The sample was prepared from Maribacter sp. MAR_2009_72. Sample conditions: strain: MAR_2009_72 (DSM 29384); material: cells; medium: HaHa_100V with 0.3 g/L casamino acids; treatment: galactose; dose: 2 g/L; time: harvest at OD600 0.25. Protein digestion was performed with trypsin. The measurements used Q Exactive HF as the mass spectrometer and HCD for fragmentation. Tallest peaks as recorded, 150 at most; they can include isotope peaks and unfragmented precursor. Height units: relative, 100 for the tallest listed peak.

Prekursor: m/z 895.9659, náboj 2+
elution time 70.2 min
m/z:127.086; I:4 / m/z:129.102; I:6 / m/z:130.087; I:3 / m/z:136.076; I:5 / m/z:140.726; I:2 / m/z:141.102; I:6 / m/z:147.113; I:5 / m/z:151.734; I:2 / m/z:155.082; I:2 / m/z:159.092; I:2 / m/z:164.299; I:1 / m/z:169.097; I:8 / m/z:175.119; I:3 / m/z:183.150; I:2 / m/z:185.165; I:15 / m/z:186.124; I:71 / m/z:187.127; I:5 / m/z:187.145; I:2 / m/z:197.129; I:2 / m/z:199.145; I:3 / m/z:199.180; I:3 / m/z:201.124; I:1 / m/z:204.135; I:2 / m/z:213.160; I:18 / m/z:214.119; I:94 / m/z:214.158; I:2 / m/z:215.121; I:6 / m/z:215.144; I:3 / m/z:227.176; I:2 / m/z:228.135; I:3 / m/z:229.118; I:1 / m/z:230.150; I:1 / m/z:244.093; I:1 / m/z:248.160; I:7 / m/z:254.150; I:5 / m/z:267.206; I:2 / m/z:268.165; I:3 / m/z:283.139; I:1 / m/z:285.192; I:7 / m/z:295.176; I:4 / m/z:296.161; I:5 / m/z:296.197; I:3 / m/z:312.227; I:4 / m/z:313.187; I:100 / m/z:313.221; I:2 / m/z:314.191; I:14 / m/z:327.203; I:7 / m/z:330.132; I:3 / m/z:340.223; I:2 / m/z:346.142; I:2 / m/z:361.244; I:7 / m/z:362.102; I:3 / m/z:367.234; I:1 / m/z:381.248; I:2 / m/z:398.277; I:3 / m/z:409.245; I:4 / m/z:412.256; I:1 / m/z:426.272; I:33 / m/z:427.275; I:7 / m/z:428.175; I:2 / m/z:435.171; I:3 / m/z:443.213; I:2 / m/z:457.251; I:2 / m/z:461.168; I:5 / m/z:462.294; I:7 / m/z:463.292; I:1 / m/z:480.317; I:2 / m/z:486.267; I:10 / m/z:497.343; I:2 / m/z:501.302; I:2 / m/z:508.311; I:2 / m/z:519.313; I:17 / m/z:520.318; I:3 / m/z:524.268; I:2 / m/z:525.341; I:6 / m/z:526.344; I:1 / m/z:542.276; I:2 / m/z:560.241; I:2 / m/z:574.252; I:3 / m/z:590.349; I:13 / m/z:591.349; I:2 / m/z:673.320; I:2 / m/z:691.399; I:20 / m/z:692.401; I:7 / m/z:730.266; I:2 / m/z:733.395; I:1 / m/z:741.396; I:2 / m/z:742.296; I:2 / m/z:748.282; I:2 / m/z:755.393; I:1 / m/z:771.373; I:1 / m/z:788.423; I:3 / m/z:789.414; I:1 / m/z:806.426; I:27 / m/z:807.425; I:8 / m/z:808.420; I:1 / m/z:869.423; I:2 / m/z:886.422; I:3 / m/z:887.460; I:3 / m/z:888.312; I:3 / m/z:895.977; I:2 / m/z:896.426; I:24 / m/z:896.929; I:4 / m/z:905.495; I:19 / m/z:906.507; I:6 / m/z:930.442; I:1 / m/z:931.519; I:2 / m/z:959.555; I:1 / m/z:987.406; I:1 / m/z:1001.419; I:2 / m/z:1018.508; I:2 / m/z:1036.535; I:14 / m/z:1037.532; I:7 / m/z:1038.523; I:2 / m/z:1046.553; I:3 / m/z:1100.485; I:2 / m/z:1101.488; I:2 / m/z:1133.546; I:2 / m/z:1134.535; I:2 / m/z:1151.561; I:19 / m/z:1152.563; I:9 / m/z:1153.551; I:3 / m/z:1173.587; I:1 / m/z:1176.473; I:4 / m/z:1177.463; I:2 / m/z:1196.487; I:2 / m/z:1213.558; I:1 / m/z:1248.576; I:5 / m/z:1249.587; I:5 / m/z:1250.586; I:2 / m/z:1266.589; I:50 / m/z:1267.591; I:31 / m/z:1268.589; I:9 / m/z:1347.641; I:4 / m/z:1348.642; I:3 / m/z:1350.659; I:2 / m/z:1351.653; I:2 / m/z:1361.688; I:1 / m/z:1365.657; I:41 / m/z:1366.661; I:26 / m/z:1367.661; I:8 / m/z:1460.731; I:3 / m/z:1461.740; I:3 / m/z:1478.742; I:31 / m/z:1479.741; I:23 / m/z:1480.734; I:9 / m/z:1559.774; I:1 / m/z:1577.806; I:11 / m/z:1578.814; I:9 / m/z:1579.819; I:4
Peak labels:
147.113	y1 +K
248.160	y2 +T
361.244	y3 +L
462.294	y4 +T
519.313	y5 +G
590.349	y6 +A
691.399	y7 +T
806.426	y8 +D
905.495	y9 +V
1036.535	y10 +M
1151.561	y11 +D
1266.589	y12 +D
1365.657	y13 +V
1478.742	y14 +L
1577.806	y15 +V
789.414	y15^2+
214.119	b2 +NV
313.187	b3 +V
426.272	b4 +L
525.341	b5 +V
755.393	b7 +DD
129.102	y1-H2O
130.087	y1-NH3
230.150	y2-H2O
501.302	y5-H2O
1133.546	y11-H2O
1134.535	y11-NH3
1248.576	y12-H2O
1347.641	y13-H2O
1460.731	y14-H2O
295.176	b3-H2O
296.161	b3-NH3
409.245	b4-NH3
508.311	b5-NH3
186.124	a2
285.192	a3
398.277	a4
497.343	a5
185.165	int VL-CO
199.145	int VV
213.160	int VL
312.227	int VVL
330.132	int VDD
346.142	int DMV
362.102	int DDM
443.213	int LVDD
461.168	int VDDM
187.127	a2 isotope
215.121	b2 isotope
314.191	b3 isotope
427.275	b4 isotope
520.318	y5 isotope
526.344	b5 isotope
591.349	y6 isotope
692.401	y7 isotope
807.425	y8 isotope
1037.532	y10 isotope
1152.563	y11 isotope
1249.587	y12-H2O isotope
1250.586	y12-H2O 2nd isotope
1267.591	y12 isotope
1268.589	y12 2nd isotope
1348.642	y13-H2O isotope
1366.661	y13 isotope
1367.661	y13 2nd isotope
1461.740	y14-H2O isotope
1479.741	y14 isotope
1480.734	y14 2nd isotope
1578.814	y15 isotope
1579.819	y15 2nd isotope
Top hit: NVVLVDDMVDTAGTLTK
Assignment confidence: confident, 99%
Other possibilities: n/a
Modifications: none | Formula: C76H131N19O28S | Mass error: +2.3 ppm | Share of listed intensity explained: 81% | Cleavages seen: 15 of 16 | Observed mass: 1789.917 Da